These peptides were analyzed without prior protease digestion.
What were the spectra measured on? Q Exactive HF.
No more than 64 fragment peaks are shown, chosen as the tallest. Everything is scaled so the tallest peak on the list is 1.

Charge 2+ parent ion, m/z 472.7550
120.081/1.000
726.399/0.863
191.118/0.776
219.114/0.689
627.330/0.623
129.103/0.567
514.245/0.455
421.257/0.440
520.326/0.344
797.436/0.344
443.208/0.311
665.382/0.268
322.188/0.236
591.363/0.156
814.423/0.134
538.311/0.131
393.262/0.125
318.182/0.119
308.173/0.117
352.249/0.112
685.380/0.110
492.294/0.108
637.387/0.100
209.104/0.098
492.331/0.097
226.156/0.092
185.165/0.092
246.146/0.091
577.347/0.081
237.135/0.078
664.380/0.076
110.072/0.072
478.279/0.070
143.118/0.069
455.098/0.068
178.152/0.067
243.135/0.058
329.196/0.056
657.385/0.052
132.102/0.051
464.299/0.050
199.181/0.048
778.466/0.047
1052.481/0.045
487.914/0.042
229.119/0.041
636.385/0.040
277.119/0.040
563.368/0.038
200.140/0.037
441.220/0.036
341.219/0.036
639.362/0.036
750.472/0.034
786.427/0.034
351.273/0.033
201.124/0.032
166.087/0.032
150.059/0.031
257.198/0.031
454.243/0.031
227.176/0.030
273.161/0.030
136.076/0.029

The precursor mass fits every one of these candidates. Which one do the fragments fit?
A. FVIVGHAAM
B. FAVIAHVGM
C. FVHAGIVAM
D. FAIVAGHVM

The answer is B. The b and y ion matches total 2 for A, 9 for B, 2 for C and 6 for D.

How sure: very strong, 99%
Peak assignments:
m/z 110.072: immonium H
m/z 120.081: immonium F
m/z 150.059: y1+
m/z 191.118: a2+
m/z 209.104: internal AH
m/z 219.114: b2+
m/z 237.135: internal HV
m/z 308.173: internal AHV
m/z 318.182: b3+
m/z 322.188: internal IAH
m/z 421.257: internal VIAH
m/z 443.208: y4+
m/z 514.245: y5+
m/z 627.330: y6+
m/z 639.362: b6+
m/z 726.399: y7+
m/z 797.436: y8+